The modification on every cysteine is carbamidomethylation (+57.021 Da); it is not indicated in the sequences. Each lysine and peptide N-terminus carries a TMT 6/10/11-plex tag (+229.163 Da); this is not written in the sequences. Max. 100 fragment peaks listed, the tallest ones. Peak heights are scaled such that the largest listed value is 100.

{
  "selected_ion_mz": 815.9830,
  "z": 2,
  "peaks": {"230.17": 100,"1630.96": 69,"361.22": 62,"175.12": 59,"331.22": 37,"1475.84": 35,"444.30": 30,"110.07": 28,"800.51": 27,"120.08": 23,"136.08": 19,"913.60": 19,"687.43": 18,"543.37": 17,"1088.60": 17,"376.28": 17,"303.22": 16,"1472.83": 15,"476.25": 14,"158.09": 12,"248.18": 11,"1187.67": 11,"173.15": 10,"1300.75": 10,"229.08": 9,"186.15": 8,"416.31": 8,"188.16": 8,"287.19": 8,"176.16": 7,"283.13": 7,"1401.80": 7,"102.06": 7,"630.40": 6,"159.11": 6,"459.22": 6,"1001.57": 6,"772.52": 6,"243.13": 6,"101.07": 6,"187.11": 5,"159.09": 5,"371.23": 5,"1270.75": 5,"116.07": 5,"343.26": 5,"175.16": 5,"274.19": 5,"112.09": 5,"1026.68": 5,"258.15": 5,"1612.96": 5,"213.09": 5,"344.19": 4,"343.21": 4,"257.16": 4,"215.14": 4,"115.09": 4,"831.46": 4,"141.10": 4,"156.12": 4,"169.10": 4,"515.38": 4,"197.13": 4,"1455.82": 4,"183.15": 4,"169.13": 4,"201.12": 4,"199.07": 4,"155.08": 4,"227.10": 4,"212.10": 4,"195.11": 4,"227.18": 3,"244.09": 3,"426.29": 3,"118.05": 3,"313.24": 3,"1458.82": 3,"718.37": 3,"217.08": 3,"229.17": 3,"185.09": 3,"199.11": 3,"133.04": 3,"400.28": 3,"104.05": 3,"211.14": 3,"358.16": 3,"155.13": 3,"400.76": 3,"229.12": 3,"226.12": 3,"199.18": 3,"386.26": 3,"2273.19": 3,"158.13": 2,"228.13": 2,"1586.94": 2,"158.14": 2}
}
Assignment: TLVSGLLLEDSVR (99%)
Modifications: only the fixed ones | Formula: C69[13C]4H128N17[15N]O23 | Monoisotopic mass: 1629.9504 Da | Precursor error: +0.6 ppm | Matched intensity: 64% | Backbone bonds with an ion: 12 of 12 | Protein's organism: Homo sapiens | Neutral mass: 1629.951 Da
Interpreted peaks: 175.12 = y(1) +R, 274.19 = y(2) +V, 361.22 = y(3) +S, 476.25 = y(4) +D, 718.37 = y(6) +LE, 831.46 = y(7) +L, 1001.57 = y(9) +GL, 1088.60 = y(10) +S, 1187.67 = y(11) +V, 1300.75 = y(12) +L, 331.22 = b(1) +T, 444.30 = b(2) +L, 543.37 = b(3) +V, 630.40 = b(4) +S, 687.43 = b(5) +G, 800.51 = b(6) +L, 913.60 = b(7) +L, 1026.68 = b(8) +L, 1270.75 = b(10) +ED, 158.09 = y(1)-NH3, 257.16 = y(2)-NH3, 343.21 = y(3)-H2O, 344.19 = y(3)-NH3, 459.22 = y(4)-NH3, 426.29 = b(2)-H2O, 303.22 = a(1), 416.31 = a(2), 515.38 = a(3), 772.52 = a(6), 1630.96 = p, 159.11 = internal VS-CO, 169.10 = internal VS-H2O, 187.11 = internal VS, 199.18 = internal LL-CO, 215.14 = internal LE-CO, 227.18 = internal LL, 243.13 = internal LE, 258.15 = internal SGL, 358.16 = internal LED, 371.23 = internal SGLL, 102.06 = imm E, 112.09 = imm R-NH3, 230.17 = intact tag

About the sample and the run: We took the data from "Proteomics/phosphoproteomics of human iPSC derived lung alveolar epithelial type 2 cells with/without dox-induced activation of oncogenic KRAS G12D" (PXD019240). Material from Homo sapiens was analysed. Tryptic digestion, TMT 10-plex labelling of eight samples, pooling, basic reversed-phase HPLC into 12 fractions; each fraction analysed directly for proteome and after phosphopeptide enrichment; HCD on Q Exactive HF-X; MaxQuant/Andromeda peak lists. Experimental condition: strain: iPSC line with NKX2-1 GFP and SFTPC tdTomato reporters; material: iPSC-derived alveolar epithelial type 2 cells; genotype: doxycycline-inducible KRAS G12D in AAVS1; extract: whole proteome; tmt mix: doxycycline vs vehicle. Proteolysis was carried out with trypsin. Instrument = Q Exactive HF-X. These are deconvoluted peaks, so an ion of higher charge, the precursor included, can appear at its 1+ m/z.